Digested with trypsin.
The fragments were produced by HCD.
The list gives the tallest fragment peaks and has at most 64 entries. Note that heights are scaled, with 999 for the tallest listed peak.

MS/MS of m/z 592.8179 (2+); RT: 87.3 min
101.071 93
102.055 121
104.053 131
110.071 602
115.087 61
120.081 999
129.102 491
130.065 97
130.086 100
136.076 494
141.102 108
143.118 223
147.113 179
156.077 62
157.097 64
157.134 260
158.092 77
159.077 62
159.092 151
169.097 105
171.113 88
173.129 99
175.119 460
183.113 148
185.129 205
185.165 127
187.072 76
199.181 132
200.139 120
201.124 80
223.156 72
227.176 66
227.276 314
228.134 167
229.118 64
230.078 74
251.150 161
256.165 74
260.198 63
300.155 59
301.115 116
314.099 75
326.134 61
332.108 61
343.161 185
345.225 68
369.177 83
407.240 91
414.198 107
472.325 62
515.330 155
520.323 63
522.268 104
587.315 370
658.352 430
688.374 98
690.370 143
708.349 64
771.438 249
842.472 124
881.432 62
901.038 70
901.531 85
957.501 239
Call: LNDALAPVSER 0.99
PTMs: none
Intensity explained: 29%
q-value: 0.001
Neutral mass: 1183.621 Da
Peptide ends: one end was not made by the enzyme
Peaks accounted for:
101.071 93 n/a
102.055 121 imm. E
104.053 131 n/a
110.071 602 n/a
115.087 61 n/a
120.081 999 n/a
129.102 491 n/a
130.065 97 n/a
130.086 100 n/a
136.076 494 n/a
141.102 108 n/a
143.118 223 n/a
147.113 179 n/a
156.077 62 n/a
157.097 64 n/a
157.134 260 n/a
158.092 77 y_1-NH3
159.077 62 n/a
159.092 151 n/a
169.097 105 n/a
171.113 88 n/a
173.129 99 n/a
175.119 460 y_1
183.113 148 n/a
185.129 205 n/a
185.165 127 n/a
187.072 76 n/a
199.181 132 n/a
200.139 120 a_2
201.124 80 n/a
223.156 72 n/a
227.176 66 n/a
227.276 314 n/a
228.134 167 b_2
229.118 64 n/a
230.078 74 n/a
251.150 161 n/a
256.165 74 int. ALA
260.198 63 n/a
300.155 59 int. DAL
301.115 116 int. NDA
314.099 75 n/a
326.134 61 b_3-NH3
332.108 61 n/a
343.161 185 b_3
345.225 68 n/a
369.177 83 n/a
407.240 91 n/a
414.198 107 b_4
472.325 62 n/a
515.330 155 n/a
520.323 63 n/a
522.268 104 n/a
587.315 370 y_5
658.352 430 y_6
688.374 98 n/a
690.370 143 n/a
708.349 64 n/a
771.438 249 y_7
842.472 124 y_8
881.432 62 n/a
901.038 70 n/a
901.531 85 n/a
957.501 239 y_9